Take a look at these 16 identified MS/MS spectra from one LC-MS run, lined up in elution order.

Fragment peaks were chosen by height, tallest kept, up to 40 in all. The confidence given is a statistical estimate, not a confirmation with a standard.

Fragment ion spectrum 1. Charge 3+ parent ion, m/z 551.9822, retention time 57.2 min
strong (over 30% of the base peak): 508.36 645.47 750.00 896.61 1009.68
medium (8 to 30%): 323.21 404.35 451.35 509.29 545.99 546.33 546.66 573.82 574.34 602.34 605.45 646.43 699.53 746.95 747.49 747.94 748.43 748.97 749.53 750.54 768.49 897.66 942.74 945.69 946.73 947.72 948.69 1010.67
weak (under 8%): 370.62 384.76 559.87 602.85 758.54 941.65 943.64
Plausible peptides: {"[TMTpro]-NWYQLHGK[TMTpro]": "very strong, 99%"}
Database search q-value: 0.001
Residues whose order the peaks leave open: N1-W2
Labelled peaks:
451.35 y1
508.36 y2
645.47 y3
758.54 y4
605.45 b2
768.49 b3
384.76 b3^2+
896.61 b4
1009.68 b5
573.82 b6^2+
602.34 b7^2+
750.54 b3-H2O
546.33 parent-H2O^3+
509.29 y2 isotope
646.43 y3 isotope
897.66 b4 isotope
1010.67 b5 isotope

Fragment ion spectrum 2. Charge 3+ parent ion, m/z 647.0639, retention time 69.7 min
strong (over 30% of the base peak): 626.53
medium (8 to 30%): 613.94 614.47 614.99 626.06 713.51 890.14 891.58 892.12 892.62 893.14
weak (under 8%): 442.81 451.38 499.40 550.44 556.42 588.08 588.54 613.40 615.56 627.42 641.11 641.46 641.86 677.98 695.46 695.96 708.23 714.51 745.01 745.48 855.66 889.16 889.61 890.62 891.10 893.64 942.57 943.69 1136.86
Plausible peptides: {"[TMTpro]-K[TMTpro]FINDYVK[TMTpro]": "strong, 90%"}
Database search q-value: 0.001
Residues whose order the peaks leave open: K1-I3
Labelled peaks:
451.38 y1
550.44 y2
713.51 y3
942.57 y5
499.40 b3^2+
556.42 b4^2+
613.94 b5^2+
745.01 b7^2+
714.51 y3 isotope
943.69 y5 isotope

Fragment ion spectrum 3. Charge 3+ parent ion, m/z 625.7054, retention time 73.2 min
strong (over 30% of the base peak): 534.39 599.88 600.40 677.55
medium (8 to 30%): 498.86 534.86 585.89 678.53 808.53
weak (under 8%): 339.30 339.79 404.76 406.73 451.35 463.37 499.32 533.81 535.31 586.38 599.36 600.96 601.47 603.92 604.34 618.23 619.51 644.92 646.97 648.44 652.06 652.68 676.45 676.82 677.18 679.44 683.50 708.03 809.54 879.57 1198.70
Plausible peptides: {"[TMTpro]-LHSLGLAAMPEK[TMTpro]": "very strong, 99%"}
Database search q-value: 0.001
Residues whose order the peaks leave open: L1-L6
Labelled peaks:
451.35 y1
677.55 y3
339.30 y3^2+
808.53 y4
404.76 y4^2+
879.57 y5
463.37 b6^2+
498.86 b7^2+
534.39 b8^2+
1198.70 b9
599.88 b9^2+
648.44 b10^2+
652.06 y10-H2O^2+
678.53 y3 isotope
809.54 y4 isotope

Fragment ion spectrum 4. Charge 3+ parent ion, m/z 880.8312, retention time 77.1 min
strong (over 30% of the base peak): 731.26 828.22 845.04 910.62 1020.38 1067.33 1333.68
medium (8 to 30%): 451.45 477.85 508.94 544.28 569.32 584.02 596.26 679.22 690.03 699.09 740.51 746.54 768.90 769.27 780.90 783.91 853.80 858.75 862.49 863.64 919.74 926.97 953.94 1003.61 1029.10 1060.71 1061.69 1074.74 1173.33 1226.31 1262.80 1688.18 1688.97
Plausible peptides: {"[TMTpro]-K[TMTpro]TDPSLGATSASFNFGK[TMTpro]": "very strong, 99%"}
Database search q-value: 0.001
Residues whose order the peaks leave open: K1-D3, P4-S5, L6-G7, S12-F15
Labelled peaks:
451.45 y1
1003.61 y6
1074.74 y7
1262.80 y9
1333.68 y10
1688.18 y14
953.94 b3
569.32 b5^2+
690.03 b8^2+
740.51 b9^2+
783.91 b10^2+
1067.33 b15^2+

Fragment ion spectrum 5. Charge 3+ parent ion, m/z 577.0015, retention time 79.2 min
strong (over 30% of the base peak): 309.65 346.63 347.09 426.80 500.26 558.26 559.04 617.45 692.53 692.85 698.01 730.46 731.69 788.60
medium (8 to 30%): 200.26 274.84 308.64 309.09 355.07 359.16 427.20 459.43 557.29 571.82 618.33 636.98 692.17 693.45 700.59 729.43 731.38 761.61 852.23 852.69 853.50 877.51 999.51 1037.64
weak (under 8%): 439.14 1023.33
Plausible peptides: {"[TMTpro]-QLAIFC[Carbamidomethyl]PHVALR": "strong, 90%"}
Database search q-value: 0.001
Residues whose order the peaks leave open: Q1-A3, P7-V9, A10-R12
Labelled peaks:
359.16 y3
692.53 y6
346.63 y6^2+
852.69 y7
426.80 y7^2+
999.51 y8
500.26 y8^2+
557.29 y9^2+
617.45 b3
730.46 b4
877.51 b5
439.14 b5^2+
1037.64 b6
618.33 b3 isotope
731.38 b4 isotope

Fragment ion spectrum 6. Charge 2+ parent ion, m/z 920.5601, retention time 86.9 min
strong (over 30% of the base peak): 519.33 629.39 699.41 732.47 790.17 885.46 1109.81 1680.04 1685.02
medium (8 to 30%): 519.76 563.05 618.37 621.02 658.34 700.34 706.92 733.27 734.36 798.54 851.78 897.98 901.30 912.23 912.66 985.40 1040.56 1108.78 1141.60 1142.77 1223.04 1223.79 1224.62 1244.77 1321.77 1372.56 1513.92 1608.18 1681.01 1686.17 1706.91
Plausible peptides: {"[TMTpro]-TLVNPVNVTFK[TMTpro]": "very strong, 99%"}
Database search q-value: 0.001
Residues whose order the peaks leave open: T1-L2, P5-V6, T9-K11
Labelled peaks:
699.41 y3
798.54 y4
912.66 y5
1108.78 y7
1321.77 y9
519.33 b2
618.37 b3
732.47 b4
1141.60 b8
1224.62 b9-H2O
700.34 y3 isotope
733.27 b4 isotope
1142.77 b8 isotope

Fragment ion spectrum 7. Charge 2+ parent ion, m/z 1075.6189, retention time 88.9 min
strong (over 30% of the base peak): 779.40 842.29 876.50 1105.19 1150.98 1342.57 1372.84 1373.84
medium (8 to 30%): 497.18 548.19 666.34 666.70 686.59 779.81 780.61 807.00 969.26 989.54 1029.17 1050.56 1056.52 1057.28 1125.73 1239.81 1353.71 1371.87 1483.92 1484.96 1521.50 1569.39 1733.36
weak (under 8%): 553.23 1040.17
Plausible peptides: {"[TMTpro]-FTLLPPTSPGDTAPK[TMTpro]": "strong, 90%"}
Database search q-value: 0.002
Residues whose order the peaks leave open: F1-T2, P6-S8, P9-A13, P14-K15
Labelled peaks:
548.19 y2
989.54 y7
1371.87 y11
686.59 y11^2+
553.23 b2
666.34 b3
779.40 b4
876.50 b5
1353.71 y11-H2O
1056.52 b7-H2O

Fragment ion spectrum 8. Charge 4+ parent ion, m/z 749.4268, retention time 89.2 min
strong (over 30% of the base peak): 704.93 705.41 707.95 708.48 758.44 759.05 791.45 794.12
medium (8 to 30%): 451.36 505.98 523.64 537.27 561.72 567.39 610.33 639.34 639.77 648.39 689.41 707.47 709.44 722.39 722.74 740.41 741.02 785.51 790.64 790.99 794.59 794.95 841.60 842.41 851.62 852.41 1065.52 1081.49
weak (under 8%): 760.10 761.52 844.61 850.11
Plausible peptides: {"[TMTpro]-TEIIC[Carbamidomethyl]C[Carbamidomethyl]TLIATPVGYDK[TMTpro]K[TMTpro]": "very strong, 99%"}
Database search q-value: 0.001
Residues whose order the peaks leave open: T1-I3, T7-I9, P12-K17
Labelled peaks:
451.36 y1
707.95 y7^2+
758.44 y8^2+
794.12 y9^2+
648.39 b3
761.52 b4
1081.49 b6
704.93 b9^2+
740.41 b10^2+
790.99 b11^2+

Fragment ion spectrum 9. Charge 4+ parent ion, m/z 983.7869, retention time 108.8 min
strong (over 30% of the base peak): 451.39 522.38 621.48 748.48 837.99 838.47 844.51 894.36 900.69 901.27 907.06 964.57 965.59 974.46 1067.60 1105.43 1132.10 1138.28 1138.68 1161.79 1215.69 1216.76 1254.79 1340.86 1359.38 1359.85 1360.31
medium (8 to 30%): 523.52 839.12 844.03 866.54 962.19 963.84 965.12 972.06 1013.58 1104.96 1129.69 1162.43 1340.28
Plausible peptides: {"[TMTpro]-TLYLADSFPTNFGDSAGALK[TMTpro]QINDYVAK[TMTpro]": "strong, 90%"}
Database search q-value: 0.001
Residues whose order the peaks leave open: T1-L2, Y3-A5, D6-F8, P9-F12, G13-L19, Q21-I22, N23-Y25
Labelled peaks:
451.39 y1
522.38 y2
621.48 y3
1013.58 y6
1254.79 y8
844.03 y9^2+
1129.69 y16^2+
1359.38 y20^2+
1138.68 y26^3+
866.54 b5
1215.69 b8
523.52 y2 isotope
1216.76 b8 isotope

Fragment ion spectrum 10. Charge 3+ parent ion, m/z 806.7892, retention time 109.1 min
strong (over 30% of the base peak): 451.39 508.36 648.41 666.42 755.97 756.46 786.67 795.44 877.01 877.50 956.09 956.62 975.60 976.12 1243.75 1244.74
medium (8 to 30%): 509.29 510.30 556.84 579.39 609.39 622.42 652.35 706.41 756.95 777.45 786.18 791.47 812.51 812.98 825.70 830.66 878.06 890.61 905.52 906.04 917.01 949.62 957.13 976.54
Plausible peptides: {"[TMTpro]-ALYPSIYMPAVLEGTGK[TMTpro]": "very strong, 99%"}
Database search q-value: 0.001
Residues whose order the peaks leave open: A1-Y3, P4-I6, P9-A10
Labelled peaks:
451.39 y1
508.36 y2
609.39 y3
666.42 y4
795.44 y5
652.35 b3
949.62 b6
556.84 b7^2+
1243.75 b8
622.42 b8^2+
706.41 b10^2+
755.97 b11^2+
812.51 b12^2+
877.01 b13^2+
905.52 b14^2+
956.09 b15^2+
648.41 y4-H2O
777.45 y5-H2O
890.61 y6-H2O
579.39 y9-H2O^2+
975.60 b16-H2O^2+
509.29 y2 isotope
1244.74 b8 isotope

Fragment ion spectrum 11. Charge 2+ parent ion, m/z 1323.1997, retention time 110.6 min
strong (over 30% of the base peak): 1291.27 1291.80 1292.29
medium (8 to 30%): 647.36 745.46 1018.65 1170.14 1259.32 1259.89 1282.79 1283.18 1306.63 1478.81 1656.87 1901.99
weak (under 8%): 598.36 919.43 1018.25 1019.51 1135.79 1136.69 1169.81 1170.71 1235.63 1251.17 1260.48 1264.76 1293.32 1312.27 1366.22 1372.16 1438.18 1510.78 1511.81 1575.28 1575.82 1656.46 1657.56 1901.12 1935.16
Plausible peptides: {"[TMTpro]-NLDSNAVM[Oxidation]VM[Oxidation]VNYIFFK[TMTpro]": "strong, 90%"}
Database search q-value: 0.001
Residues whose order the peaks leave open: N1-D3, S4-A6, M8-V9, M10-V11, N12-I14, F16-K17
Labelled peaks:
598.36 y2
745.46 y3
1135.79 y6
647.36 b3
919.43 b6
1018.65 b7
1264.76 b9
1510.78 b11
1901.12 b14
1019.51 b7 isotope
1511.81 b11 isotope
1901.99 b14 isotope

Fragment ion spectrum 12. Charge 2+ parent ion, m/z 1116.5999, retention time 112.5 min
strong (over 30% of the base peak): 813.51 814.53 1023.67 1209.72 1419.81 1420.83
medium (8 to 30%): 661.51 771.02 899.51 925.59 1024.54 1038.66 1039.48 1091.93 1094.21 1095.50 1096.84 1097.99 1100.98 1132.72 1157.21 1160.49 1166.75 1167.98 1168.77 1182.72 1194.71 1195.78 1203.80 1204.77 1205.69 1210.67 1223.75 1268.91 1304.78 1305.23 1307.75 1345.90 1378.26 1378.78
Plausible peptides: {"[TMTpro]-LEC[Carbamidomethyl]FALGNPIPQINWR": "strong, 90%"}
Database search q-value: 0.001
Residues whose order the peaks leave open: L1-F4, G7-N8, P9-I10, P11-R16
Labelled peaks:
813.51 y6
1023.67 y8
1194.71 y10
1307.75 y11
1378.78 y12
925.59 b5
1038.66 b6
1209.72 b8
1419.81 b10
814.53 y6 isotope
1024.54 y8 isotope
1039.48 b6 isotope
1210.67 b8 isotope
1420.83 b10 isotope

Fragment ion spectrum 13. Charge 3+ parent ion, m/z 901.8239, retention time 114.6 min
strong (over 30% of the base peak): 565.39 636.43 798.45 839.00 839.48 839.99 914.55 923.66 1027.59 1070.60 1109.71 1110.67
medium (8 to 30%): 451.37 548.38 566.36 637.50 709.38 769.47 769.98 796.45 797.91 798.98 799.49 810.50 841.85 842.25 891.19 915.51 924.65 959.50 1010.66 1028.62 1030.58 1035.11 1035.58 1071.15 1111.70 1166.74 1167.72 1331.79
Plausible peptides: {"[TMTpro]-YQLTLWGPEGNILDYANK[TMTpro]": "very strong, 99%"}
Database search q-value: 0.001
Residues whose order the peaks leave open: Y1-L3, P8-I12
Labelled peaks:
451.37 y1
565.39 y2
636.43 y3
799.49 y4
914.55 y5
1027.59 y6
769.47 y11^2+
797.91 y12^2+
891.19 y13^2+
709.38 b3
810.50 b4
923.66 b5
1109.71 b6
1166.74 b7
839.00 b12^2+
548.38 y2-NH3
1010.66 y6-NH3
566.36 y2 isotope
637.50 y3 isotope
915.51 y5 isotope
924.65 b5 isotope
1028.62 y6 isotope
1110.67 b6 isotope

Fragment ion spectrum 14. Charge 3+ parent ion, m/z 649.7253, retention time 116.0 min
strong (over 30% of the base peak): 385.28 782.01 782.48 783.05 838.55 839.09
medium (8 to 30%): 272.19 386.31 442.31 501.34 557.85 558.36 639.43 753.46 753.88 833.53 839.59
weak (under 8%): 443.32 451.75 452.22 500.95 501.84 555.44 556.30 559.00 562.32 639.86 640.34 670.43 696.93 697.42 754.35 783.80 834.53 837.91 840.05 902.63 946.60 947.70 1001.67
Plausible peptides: {"[TMTpro]-QILTAAVLYDIGLPR": "strong, 90%"}
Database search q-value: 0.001
Residues whose order the peaks leave open: Q1-A6, P14-R15
Labelled peaks:
272.19 y2
385.28 y3
442.31 y4
555.44 y5
670.43 y6
833.53 y7
946.60 y8
902.63 b6
1001.67 b7
501.34 b7^2+
557.85 b8^2+
639.43 b9^2+
696.93 b10^2+
753.46 b11^2+
782.01 b12^2+
838.55 b13^2+
386.31 y3 isotope
443.32 y4 isotope
834.53 y7 isotope
947.70 y8 isotope

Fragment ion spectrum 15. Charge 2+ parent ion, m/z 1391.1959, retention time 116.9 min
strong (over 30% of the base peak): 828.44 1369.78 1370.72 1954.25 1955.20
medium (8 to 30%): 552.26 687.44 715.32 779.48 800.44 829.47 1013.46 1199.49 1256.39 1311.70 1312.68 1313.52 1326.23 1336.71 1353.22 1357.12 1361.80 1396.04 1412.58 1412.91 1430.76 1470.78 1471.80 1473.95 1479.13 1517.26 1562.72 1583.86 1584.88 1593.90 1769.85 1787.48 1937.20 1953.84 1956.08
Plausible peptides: {"[TMTpro]-SC[Carbamidomethyl]YLPSWLTPQYSDASFLVSR": "strong, 90%"}
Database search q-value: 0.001
Residues whose order the peaks leave open: S1-C2, P5-S6, P10-D14, A15-R21
Labelled peaks:
779.48 y7
1369.78 y12
1470.78 y13
1583.86 y14
1769.85 y15
1954.25 y17
552.26 b2
715.32 b3
828.44 b4
1311.70 b8
1412.58 b9
687.44 a3
800.44 a4
829.47 b4 isotope
1312.68 b8 isotope
1370.72 y12 isotope
1471.80 y13 isotope
1584.88 y14 isotope
1955.20 y17 isotope

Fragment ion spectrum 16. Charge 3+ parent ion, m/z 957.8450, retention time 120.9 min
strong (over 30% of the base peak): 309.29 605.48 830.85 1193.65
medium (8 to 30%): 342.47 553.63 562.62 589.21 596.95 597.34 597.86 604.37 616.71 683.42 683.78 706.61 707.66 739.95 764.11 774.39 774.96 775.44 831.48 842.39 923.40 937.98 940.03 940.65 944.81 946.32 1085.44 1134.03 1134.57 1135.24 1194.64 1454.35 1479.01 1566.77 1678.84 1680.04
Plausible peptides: {"[TMTpro]-WLPAEYEDGLSLPFGWTPGK[TMTpro]": "strong, 90%"}
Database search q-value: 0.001
Residues whose order the peaks leave open: W1-L2, P3-L10, S11-W16, P18-K20
Labelled peaks:
605.48 y3
706.61 y4
604.37 b2
1479.01 b10
739.95 b10^2+
1134.03 b17^2+
597.34 y8^2+ or b7^2+
683.42 b3-H2O or b9^2+
830.85 b12-H2O^2+ or y13-H2O^2+
1193.65 y8 or b7
1678.84 b12 or y13
707.66 y4 isotope

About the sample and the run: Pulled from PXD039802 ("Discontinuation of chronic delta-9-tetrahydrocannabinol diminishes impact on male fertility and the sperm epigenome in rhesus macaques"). Sample species: Macaca mulatta. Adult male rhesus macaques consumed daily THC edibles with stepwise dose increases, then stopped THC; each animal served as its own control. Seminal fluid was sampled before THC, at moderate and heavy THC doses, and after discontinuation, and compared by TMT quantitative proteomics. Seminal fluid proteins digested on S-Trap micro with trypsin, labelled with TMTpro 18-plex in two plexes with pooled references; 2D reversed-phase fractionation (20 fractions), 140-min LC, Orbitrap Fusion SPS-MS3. Sample details: run type: fraction series; material: seminal fluid; mixed conditions: pre-THC, moderate THC, heavy THC and post-discontinuation samples plus pooled reference. The digest was prepared with trypsin. The measurements were made on Orbitrap Fusion. Fragment tolerance: 0.5 m/z.